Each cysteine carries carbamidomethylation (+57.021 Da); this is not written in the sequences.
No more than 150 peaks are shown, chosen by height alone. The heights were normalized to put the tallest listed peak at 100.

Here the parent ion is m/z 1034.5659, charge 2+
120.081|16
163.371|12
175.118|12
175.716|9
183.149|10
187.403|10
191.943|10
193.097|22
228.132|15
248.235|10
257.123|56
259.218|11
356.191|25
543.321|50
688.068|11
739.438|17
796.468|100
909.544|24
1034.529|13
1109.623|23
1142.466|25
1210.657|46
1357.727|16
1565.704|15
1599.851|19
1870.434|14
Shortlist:
* ANAVLNQFTGE[+14.0157]IGPVPTVAR (prob. 90%)
Modified residues: methylation on E11; Chemical formula: C92H150N26O28; Monoisotopic mass: 2067.1113 Da; Error: +2.9 ppm; Backbone bonds with an ion: 11 of 19; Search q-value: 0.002; Protein match: Probable aconitate hydratase, mitochondrial (aco2, Q54XS2); Position in protein: 616-635; Taxon: Dictyostelium discoideum; Observed mass: 2067.117 Da; Order not shown by the fragments: A1-A3, N6-Q7, G10-E11, P14-V15, P16-A19
Assigned peaks: 175.118 = y1, 543.321 = y5, 739.438 = y7, 796.468 = y8, 909.544 = y9, 1109.623 = y11, 1210.657 = y12, 1357.727 = y13, 1599.851 = y15, 257.123 = b3, 356.191 = b4, 228.132 = internal-LN, 120.081 = imm F

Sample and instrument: The study covers Dictyostelium discoideum and Salmonella enterica subsp. enterica serovar Typhimurium str. 14028S. Sample conditions: fraction: gel slice 4. Digestion enzyme: trypsin. Instrument: Q Exactive (fragmentation by HCD).